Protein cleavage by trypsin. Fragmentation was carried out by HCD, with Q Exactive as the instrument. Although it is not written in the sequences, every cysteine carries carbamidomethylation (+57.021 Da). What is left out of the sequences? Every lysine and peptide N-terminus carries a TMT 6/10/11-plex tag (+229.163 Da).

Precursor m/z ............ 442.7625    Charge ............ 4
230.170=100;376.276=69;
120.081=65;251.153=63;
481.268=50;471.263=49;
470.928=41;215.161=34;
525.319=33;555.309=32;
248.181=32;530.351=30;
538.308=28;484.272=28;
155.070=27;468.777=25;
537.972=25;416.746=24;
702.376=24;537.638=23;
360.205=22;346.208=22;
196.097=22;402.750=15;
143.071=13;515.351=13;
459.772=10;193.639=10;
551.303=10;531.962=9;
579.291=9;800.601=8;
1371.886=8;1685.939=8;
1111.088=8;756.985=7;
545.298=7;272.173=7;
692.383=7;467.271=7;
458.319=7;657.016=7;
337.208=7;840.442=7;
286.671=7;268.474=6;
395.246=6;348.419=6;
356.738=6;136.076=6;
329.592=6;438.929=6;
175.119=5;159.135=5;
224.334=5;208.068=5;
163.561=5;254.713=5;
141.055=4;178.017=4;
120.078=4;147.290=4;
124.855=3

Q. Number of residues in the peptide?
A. It contains 10 residues.

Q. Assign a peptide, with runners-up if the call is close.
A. RDAFLEQFRK [firm, 99%]

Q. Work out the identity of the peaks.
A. 120.081: Imm-F | 193.639: b1++ | 230.170: whole tag | 251.153: b2++ | 286.671: b3++ | 360.205: b4++ | 376.276: y1 | 416.746: b5++ | 459.772: y5-H2O++ | 468.777: y5++ | 481.268: b6++ | 484.272: b2-NH3 | 515.351: y2-NH3 | 525.319: y6++ | 545.298: b7++ | 555.309: b3-NH3 | 702.376: b4-NH3